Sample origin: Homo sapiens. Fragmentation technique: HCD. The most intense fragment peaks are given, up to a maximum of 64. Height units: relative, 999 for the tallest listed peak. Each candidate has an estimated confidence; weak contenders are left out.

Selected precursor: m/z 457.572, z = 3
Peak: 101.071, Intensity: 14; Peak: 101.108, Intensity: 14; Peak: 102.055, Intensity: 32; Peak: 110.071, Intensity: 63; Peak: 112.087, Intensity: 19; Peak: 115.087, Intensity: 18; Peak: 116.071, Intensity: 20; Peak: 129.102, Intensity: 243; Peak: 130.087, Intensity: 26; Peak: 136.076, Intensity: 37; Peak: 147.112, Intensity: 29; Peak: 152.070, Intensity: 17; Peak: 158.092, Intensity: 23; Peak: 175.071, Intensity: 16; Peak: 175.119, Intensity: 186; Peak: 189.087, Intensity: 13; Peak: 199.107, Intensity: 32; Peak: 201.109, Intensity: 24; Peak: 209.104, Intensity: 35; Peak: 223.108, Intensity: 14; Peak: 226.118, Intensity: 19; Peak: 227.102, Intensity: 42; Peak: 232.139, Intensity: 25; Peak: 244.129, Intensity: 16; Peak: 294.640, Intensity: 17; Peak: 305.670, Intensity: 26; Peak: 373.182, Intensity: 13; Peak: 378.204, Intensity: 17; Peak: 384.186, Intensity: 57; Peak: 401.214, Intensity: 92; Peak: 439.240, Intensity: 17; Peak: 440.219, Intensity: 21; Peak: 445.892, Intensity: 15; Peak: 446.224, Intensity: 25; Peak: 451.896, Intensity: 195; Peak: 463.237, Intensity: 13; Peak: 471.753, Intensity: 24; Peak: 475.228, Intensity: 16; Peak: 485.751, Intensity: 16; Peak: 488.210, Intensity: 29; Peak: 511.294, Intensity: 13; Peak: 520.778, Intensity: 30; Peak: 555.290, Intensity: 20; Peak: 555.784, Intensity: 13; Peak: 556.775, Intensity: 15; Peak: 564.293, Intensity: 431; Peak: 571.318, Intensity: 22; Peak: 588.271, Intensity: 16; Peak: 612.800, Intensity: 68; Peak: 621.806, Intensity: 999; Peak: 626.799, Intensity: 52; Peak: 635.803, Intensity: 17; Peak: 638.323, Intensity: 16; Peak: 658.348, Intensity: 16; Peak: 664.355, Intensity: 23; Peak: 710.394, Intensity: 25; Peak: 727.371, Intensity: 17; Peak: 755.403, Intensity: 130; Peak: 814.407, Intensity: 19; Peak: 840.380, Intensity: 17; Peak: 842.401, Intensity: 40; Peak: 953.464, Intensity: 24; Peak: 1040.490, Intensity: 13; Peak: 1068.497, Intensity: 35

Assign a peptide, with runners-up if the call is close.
{"KDSERPSGIPER": "99%"}

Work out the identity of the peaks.
621.806 y11^2, 564.293 y10^2, 451.896 prec-NH3^3, 175.119 y1, 755.403 y7, 401.214 y3, 612.800 y11-H2O^2, 384.186 y3-NH3, 227.102 b2-NH3, 102.055 Imm-E, 520.778 y9^2, 488.210 internal DSER, 953.464 b9-NH3, 201.109 y3^2, 158.092 y1-NH3, 571.318 y5, 555.290 y10-H2O^2, 226.118 b2-H2O, 112.087 Imm-R-NH3, 840.380 b8-NH3, 378.204 y7^2, 485.751 b9^2, 658.348 y6, 244.129 b2, 101.108 a1, 555.784 y10-NH3^2, 373.182 internal SER

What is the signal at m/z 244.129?
Peak m/z 244.129 -> b2: the first 2 residues (KD), charge 1+.